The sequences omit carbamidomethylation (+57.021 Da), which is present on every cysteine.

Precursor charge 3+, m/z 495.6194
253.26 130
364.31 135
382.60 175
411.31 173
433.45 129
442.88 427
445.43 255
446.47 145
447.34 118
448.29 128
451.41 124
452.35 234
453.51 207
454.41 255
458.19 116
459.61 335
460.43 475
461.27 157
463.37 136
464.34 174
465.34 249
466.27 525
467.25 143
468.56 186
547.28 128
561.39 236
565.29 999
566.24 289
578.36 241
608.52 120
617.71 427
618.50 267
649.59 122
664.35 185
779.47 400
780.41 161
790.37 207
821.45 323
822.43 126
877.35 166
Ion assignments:
364.31: b3
411.31: b7²⁺
448.29: b4-NH3 or y4-H2O
454.41: y8²⁺
465.34: b4
466.27: y4
467.25: y4 iso1
547.28: y5-H2O
561.39: y10²⁺ or b5-NH3
565.29: y5
566.24: y5 iso1
578.36: b5
617.71: y11²⁺
664.35: y6
779.47: y7
780.41: y7 iso1
821.45: b7
822.43: b7 iso1
Rank 1: NK[Label:13C(6)15N(2)]ITLQDVVSHSK[Label:13C(6)15N(2)]
Confidence: 99%
Mods: a heavy SILAC label on K2 and a heavy SILAC label on K13; Molecular formula: C51[13C]12H109N15[15N]4O21; Error: +2.3 ppm; Intensity explained: 54%; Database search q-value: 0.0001; Protein: Ras GTPase-activating-like protein IQGAP1 (IQGAP1, P46940); Taxon: Homo sapiens; Measured neutral mass: 1483.836 Da

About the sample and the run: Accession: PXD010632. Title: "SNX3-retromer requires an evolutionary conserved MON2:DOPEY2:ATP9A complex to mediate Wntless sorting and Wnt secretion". Organism(s): Homo sapiens. Sample details: strain: RPE-1; material: cell lysate; extract: GFP nanotrap immunoprecipitation; silac channels: GFP (light), GFP-SNX3 (medium), GFP-SNX12 (heavy). The sample was digested using trypsin. Run on LTQ Orbitrap Velos, fragmented with CID. Low-resolution MS/MS; allow 0.5 m/z on fragment masses.